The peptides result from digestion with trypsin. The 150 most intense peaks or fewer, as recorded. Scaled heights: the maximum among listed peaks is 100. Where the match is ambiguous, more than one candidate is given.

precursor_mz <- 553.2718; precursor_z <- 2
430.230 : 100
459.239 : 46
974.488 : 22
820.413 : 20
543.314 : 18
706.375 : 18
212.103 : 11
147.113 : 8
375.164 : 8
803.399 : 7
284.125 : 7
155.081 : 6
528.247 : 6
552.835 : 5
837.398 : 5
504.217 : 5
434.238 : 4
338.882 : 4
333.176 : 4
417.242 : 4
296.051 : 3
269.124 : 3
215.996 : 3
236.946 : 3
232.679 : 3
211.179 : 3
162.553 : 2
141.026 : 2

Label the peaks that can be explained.
147.113 [y1], 155.081 [int. GP], 212.103 [int. PN], 269.124 [int. GPN], 284.125 [int. PGE], 333.176 [y3], 375.164 [int. PNY], 430.230 [y4], 459.239 [y8²⁺], 543.314 [y5], 706.375 [y6], 803.399 [y7-NH3], 820.413 [y7], 974.488 [y9]

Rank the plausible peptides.
MGPNYIPGEK (confidence 99%)

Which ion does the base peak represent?
m/z 430.230 = y4; the last 4 residues (PGEK), charge 1+.